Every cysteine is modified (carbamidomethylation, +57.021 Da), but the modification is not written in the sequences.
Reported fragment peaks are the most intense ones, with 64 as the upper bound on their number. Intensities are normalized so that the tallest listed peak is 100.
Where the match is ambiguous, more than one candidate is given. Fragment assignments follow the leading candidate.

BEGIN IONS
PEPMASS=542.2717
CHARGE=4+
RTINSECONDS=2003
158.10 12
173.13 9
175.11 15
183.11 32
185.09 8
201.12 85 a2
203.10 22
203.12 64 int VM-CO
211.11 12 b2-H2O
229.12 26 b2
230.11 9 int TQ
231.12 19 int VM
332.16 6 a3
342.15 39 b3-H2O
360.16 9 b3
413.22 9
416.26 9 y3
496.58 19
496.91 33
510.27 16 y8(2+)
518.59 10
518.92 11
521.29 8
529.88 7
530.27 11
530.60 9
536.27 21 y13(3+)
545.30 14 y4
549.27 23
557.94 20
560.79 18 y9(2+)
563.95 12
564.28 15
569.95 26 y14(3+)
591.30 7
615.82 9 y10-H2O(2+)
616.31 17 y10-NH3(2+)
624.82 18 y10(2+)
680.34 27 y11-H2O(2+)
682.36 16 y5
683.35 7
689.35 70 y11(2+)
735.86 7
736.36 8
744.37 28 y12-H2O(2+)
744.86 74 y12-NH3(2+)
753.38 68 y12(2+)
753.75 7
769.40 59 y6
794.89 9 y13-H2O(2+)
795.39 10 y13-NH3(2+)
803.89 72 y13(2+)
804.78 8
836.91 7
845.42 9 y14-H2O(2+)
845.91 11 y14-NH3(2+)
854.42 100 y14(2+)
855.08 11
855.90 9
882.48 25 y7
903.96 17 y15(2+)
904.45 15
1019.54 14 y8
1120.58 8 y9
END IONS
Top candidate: EVMVTTQEQTHISHEQIR (99%)
Calculated monoisotopic mass: 2165.0535 Da
Matched intensity: 74%
Cleavages seen: 14 of 17
Protein: Titin (Ttn, A2ASS6)
Measured neutral mass: 2165.058 Da
Residues the ladder does not order: E1-V2, Q16-R18

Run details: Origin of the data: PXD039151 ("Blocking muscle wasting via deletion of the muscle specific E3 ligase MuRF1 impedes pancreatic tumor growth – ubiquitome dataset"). organism=Mus musculus. Recorded for this sample: material: tibialis anterior muscle (pooled); extract: diGly (K-ε-GG) ubiquitin remnant peptide enrichment. Proteins were subjected to digestion with trypsin. Instrument: Orbitrap Fusion Lumos; fragmentation: HCD.